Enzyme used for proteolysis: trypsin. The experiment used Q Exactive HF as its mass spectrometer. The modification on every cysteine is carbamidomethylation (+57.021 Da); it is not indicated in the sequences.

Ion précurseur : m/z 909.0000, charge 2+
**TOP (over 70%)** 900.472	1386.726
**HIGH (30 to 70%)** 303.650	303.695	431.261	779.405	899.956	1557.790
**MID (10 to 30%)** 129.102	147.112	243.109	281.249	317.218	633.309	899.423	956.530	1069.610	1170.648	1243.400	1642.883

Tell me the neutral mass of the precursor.
Take the m/z, subtract 1.00728, multiply what remains by 2, and you get 1815.985 Da.

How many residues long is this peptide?
Number of residues: 16.

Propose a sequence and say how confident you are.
{"NQAYRPLLLTTDNGIK": "very strong"}

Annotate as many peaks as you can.
1386.726 b12 | 1557.790 b14 | 431.261 y4 | 779.405 b14(2+) | 129.102 y1-H2O | 147.112 y1 | 633.309 b5 | 1069.610 b9 | 317.218 y3 | 243.109 b2 | 956.530 b8

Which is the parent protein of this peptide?
Glucosyltransferase-I (gtfB, P08987), residues 735 to 750 (shared; other genes: 1).

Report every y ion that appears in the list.
y1, y3 and y4.

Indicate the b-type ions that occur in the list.
b2, b5, b8, b9, b12 and b14.